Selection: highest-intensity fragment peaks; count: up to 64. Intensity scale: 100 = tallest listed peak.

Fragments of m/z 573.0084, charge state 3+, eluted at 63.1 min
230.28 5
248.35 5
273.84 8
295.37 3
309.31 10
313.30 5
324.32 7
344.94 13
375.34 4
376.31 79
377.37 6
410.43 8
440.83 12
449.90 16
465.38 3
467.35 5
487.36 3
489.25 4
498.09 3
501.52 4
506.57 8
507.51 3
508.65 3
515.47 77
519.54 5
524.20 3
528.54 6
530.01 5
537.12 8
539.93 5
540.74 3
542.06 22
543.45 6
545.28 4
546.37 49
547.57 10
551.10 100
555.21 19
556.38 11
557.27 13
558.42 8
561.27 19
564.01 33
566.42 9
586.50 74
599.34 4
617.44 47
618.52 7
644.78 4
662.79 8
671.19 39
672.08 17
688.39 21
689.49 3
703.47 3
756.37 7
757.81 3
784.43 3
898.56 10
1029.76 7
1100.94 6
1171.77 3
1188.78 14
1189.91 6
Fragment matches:
376.31  y1 +K[TMT6plex]
546.37  y2 +K[Acetyl]
273.84  y2++
617.44  y3 +A
309.31  y3++
688.39  y4 +A
344.94  y4++
410.43  y5++ +M
467.35  y6++ +N
566.42  y8++ +PT
487.36  b3 +[TMT6plex]-VSA
784.43  b6 +VPT
898.56  b7 +N
449.90  b7++
515.47  b8++ +M
551.10  b9++ +A
1171.77  b10 +A
671.19  b11++ +K[Acetyl]
557.27  y8-H2O++
440.83  b7-H2O++
542.06  b9-H2O++
586.50  b10++ or b4
662.79  b11-H2O++ or b11-NH3++
377.37  y1 M+1
618.52  y3 M+1
689.49  y4 M+1
Candidate: [TMT6plex]-VSAVPTNMAAK[Acetyl]K[TMT6plex]
How sure: 99%
Molecular formula: C70[13C]8H135N17[15N]2O21S | Intensity explained: 70% | Bonds covered: 8 of 11 | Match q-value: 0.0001 | Protein's organism: Homo sapiens | Measured neutral mass: 1716.003 Da | Order not shown by the fragments: V1-A3, P5-T6

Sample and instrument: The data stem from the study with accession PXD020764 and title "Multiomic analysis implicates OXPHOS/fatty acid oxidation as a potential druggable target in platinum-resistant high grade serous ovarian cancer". The sample analysed here came from Homo sapiens. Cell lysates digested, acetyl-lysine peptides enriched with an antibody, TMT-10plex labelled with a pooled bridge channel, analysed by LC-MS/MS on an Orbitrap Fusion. Proteolysis: trypsin. Instrument: Orbitrap Fusion, CID. Fragment masses are of low resolution, good to about 0.5 m/z.